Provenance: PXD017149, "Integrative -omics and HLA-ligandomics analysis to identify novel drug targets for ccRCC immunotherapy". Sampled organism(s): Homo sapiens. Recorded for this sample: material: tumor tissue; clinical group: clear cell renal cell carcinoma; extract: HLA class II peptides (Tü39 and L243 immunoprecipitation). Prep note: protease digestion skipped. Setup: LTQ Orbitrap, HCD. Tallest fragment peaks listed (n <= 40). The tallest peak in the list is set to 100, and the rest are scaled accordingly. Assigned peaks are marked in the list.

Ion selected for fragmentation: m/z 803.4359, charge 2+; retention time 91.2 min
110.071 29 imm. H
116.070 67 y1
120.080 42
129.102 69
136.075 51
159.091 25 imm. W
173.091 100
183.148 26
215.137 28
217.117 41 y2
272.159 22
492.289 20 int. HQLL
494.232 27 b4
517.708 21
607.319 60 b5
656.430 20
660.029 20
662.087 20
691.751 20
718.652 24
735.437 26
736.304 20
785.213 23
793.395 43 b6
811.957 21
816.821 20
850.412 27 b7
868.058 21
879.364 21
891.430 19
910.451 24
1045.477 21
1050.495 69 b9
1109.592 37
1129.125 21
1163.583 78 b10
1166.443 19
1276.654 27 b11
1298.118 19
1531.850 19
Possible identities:
  DHQLLWGEALLITP [confident, 99%]
Chemical formula: C75H116N18O21
Calculated mass: 1604.8562 Da
Mass error: +0.6 ppm
Intensity explained: 39%
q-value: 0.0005
Source protein: Lysosomal alpha-glucosidase (GAA, P10253)
Taxon: Homo sapiens
Observed mass: 1604.857 Da
Residues the ladder does not order: D1-L4, E8-A9